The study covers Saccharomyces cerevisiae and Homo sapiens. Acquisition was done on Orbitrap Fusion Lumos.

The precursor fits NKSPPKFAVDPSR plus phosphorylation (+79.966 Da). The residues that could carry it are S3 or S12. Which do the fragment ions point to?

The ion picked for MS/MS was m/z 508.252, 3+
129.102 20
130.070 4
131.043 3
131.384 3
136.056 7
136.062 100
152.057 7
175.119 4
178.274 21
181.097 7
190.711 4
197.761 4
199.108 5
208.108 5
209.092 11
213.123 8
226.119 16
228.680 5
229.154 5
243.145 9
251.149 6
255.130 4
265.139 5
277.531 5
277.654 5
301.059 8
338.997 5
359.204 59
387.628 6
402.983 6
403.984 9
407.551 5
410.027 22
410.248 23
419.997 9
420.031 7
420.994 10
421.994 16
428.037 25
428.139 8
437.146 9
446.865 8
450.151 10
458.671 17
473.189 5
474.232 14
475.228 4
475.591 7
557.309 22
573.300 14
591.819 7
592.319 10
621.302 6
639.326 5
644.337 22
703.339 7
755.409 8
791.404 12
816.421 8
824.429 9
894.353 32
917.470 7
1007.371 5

For y3 at 359.204, y10++ at 557.309 and y6 at 644.337, S3 gives a match and placement on S12 gives none. Site assignment: S3 (NKS[+79.9663]PPKFAVDPSR).

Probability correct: 99%
Marked peaks:
175.119  y1
359.204  y3
474.232  y4
573.300  y5
644.337  y6
791.404  y7
557.309  y10++
243.145  b2
591.819  y11-H3PO4++
226.119  b2-NH3
475.591  prec-H3PO4+++
475.228  y4 iso1